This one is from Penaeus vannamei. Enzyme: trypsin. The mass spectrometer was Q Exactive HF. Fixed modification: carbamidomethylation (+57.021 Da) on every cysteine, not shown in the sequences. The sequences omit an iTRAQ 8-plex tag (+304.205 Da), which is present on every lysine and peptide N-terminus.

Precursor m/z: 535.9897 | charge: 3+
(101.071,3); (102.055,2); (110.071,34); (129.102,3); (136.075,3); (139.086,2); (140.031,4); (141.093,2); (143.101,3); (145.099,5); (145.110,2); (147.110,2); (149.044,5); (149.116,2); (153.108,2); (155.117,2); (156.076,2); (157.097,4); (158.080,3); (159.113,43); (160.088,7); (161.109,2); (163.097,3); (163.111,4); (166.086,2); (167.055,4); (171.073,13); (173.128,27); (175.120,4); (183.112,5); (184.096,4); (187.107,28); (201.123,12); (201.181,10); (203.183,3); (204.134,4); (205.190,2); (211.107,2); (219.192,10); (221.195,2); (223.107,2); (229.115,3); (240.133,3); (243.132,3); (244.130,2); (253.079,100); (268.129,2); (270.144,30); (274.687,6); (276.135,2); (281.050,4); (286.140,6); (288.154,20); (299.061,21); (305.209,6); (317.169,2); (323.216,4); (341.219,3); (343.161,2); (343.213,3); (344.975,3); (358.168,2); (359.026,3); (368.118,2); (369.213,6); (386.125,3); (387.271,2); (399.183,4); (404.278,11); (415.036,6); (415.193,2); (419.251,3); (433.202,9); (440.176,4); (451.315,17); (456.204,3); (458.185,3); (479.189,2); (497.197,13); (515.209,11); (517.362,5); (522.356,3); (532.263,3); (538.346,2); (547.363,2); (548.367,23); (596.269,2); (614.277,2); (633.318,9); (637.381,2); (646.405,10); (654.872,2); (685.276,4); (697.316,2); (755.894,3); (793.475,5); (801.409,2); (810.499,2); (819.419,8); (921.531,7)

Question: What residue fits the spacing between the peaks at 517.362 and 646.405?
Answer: Gap: 129.043 | Match: glutamate (E) | Residue mass: 129.043

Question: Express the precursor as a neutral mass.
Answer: It is 1604.947 Da, since (m/z − 1.00728) × 3 gives that value.

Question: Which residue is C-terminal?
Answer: Lysine (K)

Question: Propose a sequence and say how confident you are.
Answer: VIEFQHPK
How sure: confident, 99%

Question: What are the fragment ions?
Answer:
110.071 → imm H
548.367 → y2
451.315 → y1
404.278 → b1
646.405 → b3
921.531 → b5
305.209 → cleaved tag
274.687 → y2++
793.475 → b4
517.362 → b2
101.071 → imm Q
343.213 → y3++
102.055 → imm E

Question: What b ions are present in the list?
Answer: b1, b2, b3, b4 and b5.